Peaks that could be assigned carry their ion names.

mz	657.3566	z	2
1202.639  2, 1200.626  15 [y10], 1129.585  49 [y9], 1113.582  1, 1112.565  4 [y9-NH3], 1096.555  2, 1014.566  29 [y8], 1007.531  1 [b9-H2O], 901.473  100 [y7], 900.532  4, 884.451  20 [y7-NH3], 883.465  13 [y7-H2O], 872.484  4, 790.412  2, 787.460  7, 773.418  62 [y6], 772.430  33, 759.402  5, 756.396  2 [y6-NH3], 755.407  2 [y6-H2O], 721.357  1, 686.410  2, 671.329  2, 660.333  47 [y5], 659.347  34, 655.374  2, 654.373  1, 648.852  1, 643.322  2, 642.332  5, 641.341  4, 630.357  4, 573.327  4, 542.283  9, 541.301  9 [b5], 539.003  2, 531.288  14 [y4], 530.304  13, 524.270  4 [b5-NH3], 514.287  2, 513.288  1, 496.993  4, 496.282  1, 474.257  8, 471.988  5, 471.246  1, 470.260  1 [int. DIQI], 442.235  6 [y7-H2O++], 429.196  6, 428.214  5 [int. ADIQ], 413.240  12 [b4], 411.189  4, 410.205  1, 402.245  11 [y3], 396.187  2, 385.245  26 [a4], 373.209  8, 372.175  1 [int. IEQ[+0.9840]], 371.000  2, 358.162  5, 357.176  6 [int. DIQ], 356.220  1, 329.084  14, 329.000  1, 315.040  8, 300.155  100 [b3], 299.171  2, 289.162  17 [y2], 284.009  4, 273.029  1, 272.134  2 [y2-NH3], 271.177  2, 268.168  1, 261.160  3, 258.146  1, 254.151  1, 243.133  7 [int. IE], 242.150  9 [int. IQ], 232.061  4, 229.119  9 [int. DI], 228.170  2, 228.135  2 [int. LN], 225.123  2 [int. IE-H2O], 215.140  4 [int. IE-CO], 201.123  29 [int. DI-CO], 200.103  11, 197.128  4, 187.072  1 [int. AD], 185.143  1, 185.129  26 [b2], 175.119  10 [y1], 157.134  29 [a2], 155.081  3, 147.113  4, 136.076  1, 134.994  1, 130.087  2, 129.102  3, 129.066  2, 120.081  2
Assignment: LADIQIEQ[+0.9840]LNR (prob. 80%); or LADIQ[+0.9840]IEQLNR (prob. 20%)
Localization is not certain.
Protein match: Prefoldin subunit 1 (PFDN1, O60925)
Taxon: Homo sapiens
Measured neutral mass: 1312.699 Da

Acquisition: The material is from Homo sapiens. Peptides were produced with trypsin as the protease. Fragmentation by HCD.